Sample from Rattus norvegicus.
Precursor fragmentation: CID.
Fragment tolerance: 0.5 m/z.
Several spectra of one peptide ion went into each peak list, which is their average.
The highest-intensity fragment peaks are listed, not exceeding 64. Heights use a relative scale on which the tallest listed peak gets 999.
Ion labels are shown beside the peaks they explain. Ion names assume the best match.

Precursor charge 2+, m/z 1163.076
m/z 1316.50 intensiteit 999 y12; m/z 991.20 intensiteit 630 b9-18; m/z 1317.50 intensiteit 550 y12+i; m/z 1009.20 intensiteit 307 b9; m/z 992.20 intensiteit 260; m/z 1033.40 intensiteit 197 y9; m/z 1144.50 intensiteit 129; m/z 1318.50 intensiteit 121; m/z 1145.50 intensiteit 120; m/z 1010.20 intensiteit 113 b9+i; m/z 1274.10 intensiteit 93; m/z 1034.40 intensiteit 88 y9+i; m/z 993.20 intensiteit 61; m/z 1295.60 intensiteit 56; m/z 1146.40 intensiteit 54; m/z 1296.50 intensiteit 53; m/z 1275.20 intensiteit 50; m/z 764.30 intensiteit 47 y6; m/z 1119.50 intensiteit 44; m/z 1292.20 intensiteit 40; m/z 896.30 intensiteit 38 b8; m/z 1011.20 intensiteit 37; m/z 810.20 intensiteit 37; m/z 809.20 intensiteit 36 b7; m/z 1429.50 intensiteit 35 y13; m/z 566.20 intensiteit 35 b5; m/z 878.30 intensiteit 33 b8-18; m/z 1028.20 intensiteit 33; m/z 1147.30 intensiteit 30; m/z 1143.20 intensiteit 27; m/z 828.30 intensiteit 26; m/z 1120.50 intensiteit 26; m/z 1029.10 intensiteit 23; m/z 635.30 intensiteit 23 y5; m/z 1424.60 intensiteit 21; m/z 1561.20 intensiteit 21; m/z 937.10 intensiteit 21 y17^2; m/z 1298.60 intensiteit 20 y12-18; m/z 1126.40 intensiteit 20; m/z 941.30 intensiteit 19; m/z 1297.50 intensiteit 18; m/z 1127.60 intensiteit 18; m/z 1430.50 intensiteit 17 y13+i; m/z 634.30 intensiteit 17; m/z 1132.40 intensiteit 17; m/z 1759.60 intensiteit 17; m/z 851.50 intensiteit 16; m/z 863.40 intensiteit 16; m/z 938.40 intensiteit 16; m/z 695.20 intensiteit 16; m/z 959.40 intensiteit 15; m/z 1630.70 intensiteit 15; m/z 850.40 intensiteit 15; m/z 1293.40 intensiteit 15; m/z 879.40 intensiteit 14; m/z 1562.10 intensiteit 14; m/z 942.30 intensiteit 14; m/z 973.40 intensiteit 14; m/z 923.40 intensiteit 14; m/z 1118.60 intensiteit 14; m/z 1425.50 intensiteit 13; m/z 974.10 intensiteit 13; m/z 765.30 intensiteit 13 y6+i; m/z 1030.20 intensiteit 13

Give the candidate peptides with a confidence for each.
Q(pyro)LEVIENSIPSVGLVEESEDR
Chance of being right: 99%
Other candidates: none in contention

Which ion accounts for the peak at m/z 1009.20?
The annotation at m/z 1009.20 is b9, which stands for the first 9 residues (QLEVIENSI), charge 1+.

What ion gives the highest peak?
The m/z 1316.50 peak is y12, meaning the last 12 residues (PSVGLVEESEDR), charge 1+.

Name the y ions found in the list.
y5, y6, y9, y12, y13 and y17.

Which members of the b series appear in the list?
b5, b7, b8 and b9.